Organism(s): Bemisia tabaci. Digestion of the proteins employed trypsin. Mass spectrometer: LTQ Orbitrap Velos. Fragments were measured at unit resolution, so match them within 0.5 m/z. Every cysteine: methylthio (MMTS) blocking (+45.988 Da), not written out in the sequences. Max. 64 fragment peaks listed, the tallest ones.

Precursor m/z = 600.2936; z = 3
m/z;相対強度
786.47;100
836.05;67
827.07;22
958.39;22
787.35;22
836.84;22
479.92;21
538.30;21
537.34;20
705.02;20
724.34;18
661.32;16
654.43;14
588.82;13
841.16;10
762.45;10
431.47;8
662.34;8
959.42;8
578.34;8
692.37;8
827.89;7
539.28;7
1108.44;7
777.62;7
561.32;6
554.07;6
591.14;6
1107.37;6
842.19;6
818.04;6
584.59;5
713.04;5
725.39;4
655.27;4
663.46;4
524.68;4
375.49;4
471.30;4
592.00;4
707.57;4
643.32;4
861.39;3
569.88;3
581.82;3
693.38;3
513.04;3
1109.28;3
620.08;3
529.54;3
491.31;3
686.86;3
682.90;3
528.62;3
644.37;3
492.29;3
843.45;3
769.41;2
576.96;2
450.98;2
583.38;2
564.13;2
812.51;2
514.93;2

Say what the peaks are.
724.34 y5
861.39 y6 +H
431.47 y6²⁺
958.39 y7 +P
479.92 y7²⁺
1107.37 y8 +C
654.43 y10²⁺ +SL
705.02 y11²⁺ +T
786.47 y12²⁺ +Y
836.05 y13²⁺ +V
692.37 b6
841.16 b7 +C
538.30 b9²⁺ +PH
762.45 b12²⁺ +YWV
827.07 b13²⁺ or y13-H2O²⁺
693.38 b6 M+1
725.39 y5 M+1
842.19 b7 M+1
959.42 y7 M+1

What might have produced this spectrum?
KVYTSLCPHYWVEK
Probability: 0.99

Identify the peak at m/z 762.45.
m/z 762.45 is assigned as b12²⁺, that is, the first 12 residues (KVYTSLCPHYWV), charge 2+.